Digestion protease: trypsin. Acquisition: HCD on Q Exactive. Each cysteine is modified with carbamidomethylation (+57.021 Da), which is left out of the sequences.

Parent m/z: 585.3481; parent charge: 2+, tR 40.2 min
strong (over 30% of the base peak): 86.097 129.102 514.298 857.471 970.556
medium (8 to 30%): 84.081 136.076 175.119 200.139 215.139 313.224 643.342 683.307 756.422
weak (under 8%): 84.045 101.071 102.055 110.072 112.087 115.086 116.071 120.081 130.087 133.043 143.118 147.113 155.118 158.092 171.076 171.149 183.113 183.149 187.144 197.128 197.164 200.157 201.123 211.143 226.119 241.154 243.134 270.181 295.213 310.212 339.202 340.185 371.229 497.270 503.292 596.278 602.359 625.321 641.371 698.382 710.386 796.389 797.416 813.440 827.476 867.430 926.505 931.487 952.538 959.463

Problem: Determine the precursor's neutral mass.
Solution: 1168.682 Da, where the mass equals 2 times (m/z − 1.00728).

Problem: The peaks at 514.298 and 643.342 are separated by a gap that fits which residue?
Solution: Difference 129.044, in line with glutamate (E) (residue mass 129.043).

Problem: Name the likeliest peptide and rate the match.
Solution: AKITLEPLER (99%)

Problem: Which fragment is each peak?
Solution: 84.05 imm(E-H2O), 84.08 imm(K-NH3), 86.10 imm(L/I), 102.06 imm(E), 112.09 imm(R-NH3), 158.09 y1-NH3, 175.12 y1, 183.11 b2-NH3, 183.15 int(PL-CO), 187.14 int(IT-CO), 197.13 int(IT-H2O), 200.14 b2, 211.14 int(PL), 215.14 int(IT), 243.13 int(LE), 295.21 b3-H2O, 313.22 b3, 340.19 int(LEP), 497.27 y4-NH3, 514.30 y4, 643.34 y5, 756.42 y6, 857.47 y7, 952.54 y8-H2O, 970.56 y8

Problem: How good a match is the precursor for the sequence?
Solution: We calculate m/z 585.3481, so the error is +0.1 ppm.